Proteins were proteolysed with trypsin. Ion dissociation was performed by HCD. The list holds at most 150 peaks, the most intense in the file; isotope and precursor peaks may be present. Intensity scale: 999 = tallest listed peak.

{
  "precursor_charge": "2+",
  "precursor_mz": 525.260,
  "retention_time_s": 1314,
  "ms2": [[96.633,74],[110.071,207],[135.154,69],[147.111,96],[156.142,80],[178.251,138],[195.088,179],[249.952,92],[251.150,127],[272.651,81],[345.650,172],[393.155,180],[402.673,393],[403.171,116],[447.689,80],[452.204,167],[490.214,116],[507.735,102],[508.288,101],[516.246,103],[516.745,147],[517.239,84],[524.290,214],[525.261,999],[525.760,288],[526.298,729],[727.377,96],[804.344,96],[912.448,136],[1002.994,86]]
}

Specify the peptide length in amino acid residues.
9 residues in total.

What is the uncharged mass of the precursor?
Result 1048.505 Da; calc: (m/z − 1.00728) × 2.

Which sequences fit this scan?
HGQTEHNVK
Probability: 98%

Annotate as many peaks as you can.
imm(H) (110.071), y1 (147.111), b2 (195.088), b6²⁺ (345.650), b7²⁺ (402.673), b7²⁺ 13C (403.171), b8²⁺ (452.204), prec-H2O²⁺ (516.246), prec-NH3²⁺ (516.745), prec²⁺ (525.261), prec²⁺ 13C (525.760), y6 (727.377), b7 (804.344), y8 (912.448)

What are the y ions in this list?
y1, y6 and y8.

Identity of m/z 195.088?
The peak at m/z 195.088 comes from b2, that is, the first 2 residues (HG), charge 1+.